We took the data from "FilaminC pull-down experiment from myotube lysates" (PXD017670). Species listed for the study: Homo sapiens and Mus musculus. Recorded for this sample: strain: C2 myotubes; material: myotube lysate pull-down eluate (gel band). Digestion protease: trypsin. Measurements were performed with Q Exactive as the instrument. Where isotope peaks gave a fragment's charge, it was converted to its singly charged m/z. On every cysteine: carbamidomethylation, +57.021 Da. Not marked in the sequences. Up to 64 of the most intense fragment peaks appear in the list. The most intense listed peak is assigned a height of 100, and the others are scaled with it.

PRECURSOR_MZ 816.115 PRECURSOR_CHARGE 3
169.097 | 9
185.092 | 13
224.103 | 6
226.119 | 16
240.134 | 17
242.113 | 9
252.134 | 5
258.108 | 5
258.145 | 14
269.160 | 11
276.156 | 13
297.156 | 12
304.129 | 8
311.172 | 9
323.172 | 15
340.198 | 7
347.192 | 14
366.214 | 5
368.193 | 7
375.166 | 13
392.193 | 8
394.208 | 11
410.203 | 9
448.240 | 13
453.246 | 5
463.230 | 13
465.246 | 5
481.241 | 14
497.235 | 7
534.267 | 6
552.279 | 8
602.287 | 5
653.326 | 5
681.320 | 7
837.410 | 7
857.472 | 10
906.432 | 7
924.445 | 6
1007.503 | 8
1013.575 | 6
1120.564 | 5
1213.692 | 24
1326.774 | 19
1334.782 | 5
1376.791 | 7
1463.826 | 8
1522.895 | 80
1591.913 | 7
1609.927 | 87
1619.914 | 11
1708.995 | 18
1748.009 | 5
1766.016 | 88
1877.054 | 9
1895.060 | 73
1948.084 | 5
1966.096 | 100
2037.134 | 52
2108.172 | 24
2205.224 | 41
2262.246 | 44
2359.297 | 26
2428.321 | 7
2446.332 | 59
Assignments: 276.156 [y2 +EK], 347.192 [y3 +A], 448.240 [y4 +T], 857.472 [y8], 1013.575 [y9 +R], 1213.692 [y11 +TV], 1326.774 [y12 +I], 1522.895 [y14 +PV], 1609.927 [y15 +S], 1708.995 [y16 +V], 1766.016 [y17 +G], 1895.060 [y18 +E], 1966.096 [y19 +A], 2037.134 [y20 +A], 2108.172 [y21 +A], 2205.224 [y22 +P], 2262.246 [y23 +G], 2359.297 [y24 +P], 185.092 [b2 +SP], 242.113 [b3 +G], 410.203 [b5 +PA], 481.241 [b6 +A], 552.279 [b7 +A], 681.320 [b8 +E], 837.410 [b10 +GV], 924.445 [b11 +S], 1120.564 [b13 +PV], 258.145 [y2-H2O], 1591.913 [y15-H2O], 1748.009 [y17-H2O], 1877.054 [y18-H2O], 1948.084 [y19-H2O], 224.103 [b3-H2O], 392.193 [b5-H2O], 463.230 [b6-H2O], 534.267 [b7-H2O], 906.432 [b11-H2O], 453.246 [a6], 653.326 [a8], 2446.332 [parent], 169.097 [internal PA], 226.119 [internal GPA], 240.134 [internal PAA], 252.134 [internal PGP], 258.108 [internal AEG], 297.156 [internal GPAA], 311.172 [internal PVN], 323.172 [internal PGPA], 394.208 [internal PGPAA], 465.246 [internal PGPAAA], 497.235 [internal PAAAEG]
Putative peptide: SPGPAAAEGVSPVITVRPVNVTAEK (very high, 99%)
Mods: none
Formula: C107H180N30O35
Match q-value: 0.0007
Species: Mus musculus